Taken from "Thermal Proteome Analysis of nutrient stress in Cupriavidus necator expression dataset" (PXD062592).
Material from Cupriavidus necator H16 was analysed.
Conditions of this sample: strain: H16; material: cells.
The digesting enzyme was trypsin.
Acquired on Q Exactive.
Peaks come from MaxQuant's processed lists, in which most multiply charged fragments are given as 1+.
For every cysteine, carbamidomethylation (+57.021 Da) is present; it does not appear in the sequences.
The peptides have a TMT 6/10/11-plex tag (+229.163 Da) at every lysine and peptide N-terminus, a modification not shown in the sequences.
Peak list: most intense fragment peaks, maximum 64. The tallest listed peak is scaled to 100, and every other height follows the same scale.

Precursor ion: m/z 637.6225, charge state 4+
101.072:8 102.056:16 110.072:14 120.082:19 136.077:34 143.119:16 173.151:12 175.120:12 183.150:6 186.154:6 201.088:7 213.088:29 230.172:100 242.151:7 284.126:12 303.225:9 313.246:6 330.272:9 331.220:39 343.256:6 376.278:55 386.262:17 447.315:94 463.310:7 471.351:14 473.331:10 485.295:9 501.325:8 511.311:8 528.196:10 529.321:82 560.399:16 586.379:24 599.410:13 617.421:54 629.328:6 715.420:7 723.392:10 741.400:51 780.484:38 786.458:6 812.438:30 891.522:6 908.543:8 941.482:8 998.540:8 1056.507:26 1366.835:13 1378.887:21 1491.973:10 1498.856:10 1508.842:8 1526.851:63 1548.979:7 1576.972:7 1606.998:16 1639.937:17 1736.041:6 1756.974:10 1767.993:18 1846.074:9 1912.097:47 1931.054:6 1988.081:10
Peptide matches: {"TPTPDAEDIKIQYGIAK": 0.99}
Modified residues: only the fixed ones; Calculated mass: 2546.4564 Da; Explained intensity: 79%; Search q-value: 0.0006; Protein match: Cell division protein FtsA (ftsA, Q0K6M8); Taxon: Cupriavidus necator; Precursor neutral mass: 2546.461 Da
Marked peaks: 230.172 -> tag ion, 447.315 -> y2+, 529.321 -> b3+, 1526.851 -> b10+, 376.278 -> y1+, 617.421 -> y4+, 741.400 -> b5+, 331.220 -> b1+, 780.484 -> y5+, 136.077 -> Y immonium, 812.438 -> b6+, 213.088 -> internal PD, 1056.507 -> b8+, 586.379 -> internal DIK, 1378.887 -> y8+, 1767.993 -> b12+, 1639.937 -> b11+, 102.056 -> E immonium, 1606.998 -> y10+, 560.399 -> y3+, 471.351 -> internal IK, 599.410 -> y4-H2O+, 284.126 -> internal PDA, 723.392 -> b5-H2O+, 1491.973 -> y9+, 1498.856 -> a10+, 1988.081 -> b14+, 528.196 -> internal PDAED, 303.225 -> a1+, 501.325 -> a3+, 941.482 -> b7+, 908.543 -> y6+, 1508.842 -> b10-H2O+, 101.072 -> Q immonium, 201.088 -> internal AE, 715.420 -> internal EDIK, 242.151 -> internal IQ, 1736.041 -> y11+, 891.522 -> y6-NH3+, 1931.054 -> b13+